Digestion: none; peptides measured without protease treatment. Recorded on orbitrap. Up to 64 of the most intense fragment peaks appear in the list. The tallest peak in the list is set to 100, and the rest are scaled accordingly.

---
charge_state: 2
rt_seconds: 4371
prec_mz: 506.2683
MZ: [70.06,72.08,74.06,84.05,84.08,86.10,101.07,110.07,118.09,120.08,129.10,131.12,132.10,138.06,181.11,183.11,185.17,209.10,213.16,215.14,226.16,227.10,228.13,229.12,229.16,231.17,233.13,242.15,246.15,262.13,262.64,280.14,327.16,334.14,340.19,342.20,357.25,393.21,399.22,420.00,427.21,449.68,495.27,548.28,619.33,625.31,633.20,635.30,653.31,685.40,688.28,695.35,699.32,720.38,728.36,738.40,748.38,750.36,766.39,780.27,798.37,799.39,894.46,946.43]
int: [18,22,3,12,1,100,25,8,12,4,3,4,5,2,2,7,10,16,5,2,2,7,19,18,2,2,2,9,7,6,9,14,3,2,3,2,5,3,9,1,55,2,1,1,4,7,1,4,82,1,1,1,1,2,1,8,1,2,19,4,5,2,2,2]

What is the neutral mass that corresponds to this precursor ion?
1010.522 Da. Working: subtract the proton mass 1.00728 from the m/z, then multiply by 2.

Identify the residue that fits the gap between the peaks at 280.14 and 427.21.
Between the peaks lies a gap of 147.07, matching phenylalanine (F), for which the residue mass is 147.07.

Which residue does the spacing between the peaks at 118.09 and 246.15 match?
Delta = 128.06; match: glutamine (Q) (residue mass 128.06).

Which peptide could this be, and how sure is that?
HAAFPELQV
Posterior probability: 99%

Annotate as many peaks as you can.
118.09 y1 | 246.15 y2 | 209.10 b2 | 280.14 b3 | 427.21 b4 | 262.64 b5²⁺ | 653.31 b6 | 327.16 b6²⁺ | 766.39 b7 | 894.46 b8 | 228.13 y2-H2O | 229.12 y2-NH3 | 342.20 y3-NH3 | 262.13 b3-H2O | 635.30 b6-H2O | 748.38 b7-H2O | 181.11 a2 | 399.22 a4 | 625.31 a6 | 738.40 a7 | 227.10 PE internal | 242.15 LQ internal | 340.19 PEL internal | 70.06 imm(P) | 72.08 imm(V) | 84.05 imm(E-H2O) | 86.10 imm(L/I) | 101.07 imm(Q) | 110.07 imm(H) | 120.08 imm(F)

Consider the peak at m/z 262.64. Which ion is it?
The signal at m/z 262.64 is annotated b5²⁺: the first 5 residues (HAAFP), charge 2+.